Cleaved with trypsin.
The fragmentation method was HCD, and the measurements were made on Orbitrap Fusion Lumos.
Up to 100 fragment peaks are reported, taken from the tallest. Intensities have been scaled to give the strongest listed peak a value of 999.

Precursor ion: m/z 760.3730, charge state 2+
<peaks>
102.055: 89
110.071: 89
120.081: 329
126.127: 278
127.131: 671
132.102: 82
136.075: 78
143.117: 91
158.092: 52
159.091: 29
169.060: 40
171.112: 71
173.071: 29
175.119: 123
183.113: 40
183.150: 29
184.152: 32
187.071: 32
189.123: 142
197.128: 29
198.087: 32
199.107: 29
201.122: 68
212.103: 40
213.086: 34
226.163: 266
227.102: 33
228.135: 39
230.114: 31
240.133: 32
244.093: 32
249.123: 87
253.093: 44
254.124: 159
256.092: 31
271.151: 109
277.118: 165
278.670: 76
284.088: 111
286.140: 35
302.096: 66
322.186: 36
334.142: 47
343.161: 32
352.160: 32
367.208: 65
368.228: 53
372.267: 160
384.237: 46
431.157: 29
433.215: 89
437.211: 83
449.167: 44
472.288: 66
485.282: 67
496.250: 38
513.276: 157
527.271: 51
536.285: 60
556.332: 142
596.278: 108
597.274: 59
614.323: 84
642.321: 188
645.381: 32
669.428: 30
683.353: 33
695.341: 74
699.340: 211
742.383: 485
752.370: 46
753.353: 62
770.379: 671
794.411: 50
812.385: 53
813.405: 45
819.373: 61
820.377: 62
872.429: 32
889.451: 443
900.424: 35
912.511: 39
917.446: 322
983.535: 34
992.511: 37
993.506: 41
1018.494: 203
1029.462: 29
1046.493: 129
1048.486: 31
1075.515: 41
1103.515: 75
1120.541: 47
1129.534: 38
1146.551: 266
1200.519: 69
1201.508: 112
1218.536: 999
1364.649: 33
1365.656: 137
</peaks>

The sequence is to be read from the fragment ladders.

For the precursor at m/z 760.3730 in charge state 2+, the neutral mass is 1518.731 Da.

b ladder, read from the N-terminal end, beginning with a proton (1.007):
b2 271.151: +270.144 = a gap that fits N + R (order open)
b3 384.237: +113.086 = L/I
b4 513.276: +129.039 = E
b5 642.321: +129.045 = E
b6 699.340: +57.019 = G
b7 770.379: +71.039 = A
b8 917.446: +147.067 = F
b9 1046.493: +129.047 = E
b10 1103.515: +57.022 = G
b11 1218.536: +115.021 = D
From the final b ion to the whole peptide (MH+ minus water): 283.19 = a gap that this step does not resolve

These singly charged ions give only part of the sequence: (270.144 Da)LEEGAFEGD(283.19 Da). Read L as L or I.

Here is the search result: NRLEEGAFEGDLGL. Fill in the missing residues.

270.144 = NR (calculated 270.144)
283.19 = LGL (calculated 283.190)
Its calculated mass is 1518.731 Da, and the precursor gives 1518.731.

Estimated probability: 99%
Explained peaks: y1 = 132.102; y2 = 189.123; b2 = 271.151; b3 = 384.237; b4 = 513.276; b5 = 642.321; b6 = 699.340; b7 = 770.379; b8 = 917.446; b9 = 1046.493; b10 = 1103.515; b11 = 1218.536; y2-H2O = 171.112; b2-NH3 = 254.124; b3-NH3 = 367.208; b4-NH3 = 496.250; b7-H2O = 752.370; b7-NH3 = 753.353; b8-NH3 = 900.424; b9-NH3 = 1029.462; b11-H2O = 1200.519; b11-NH3 = 1201.508; a4 = 485.282; a5 = 614.323; a7 = 742.383; a8 = 889.451; a9 = 1018.494; a10 = 1075.515; int. EGD-H2O = 284.088; int. GDL = 286.140; int. EGD = 302.096; int. FEG = 334.142; int. GDLG = 343.161; int. FEGD = 449.167; imm. E = 102.055; imm. F = 120.081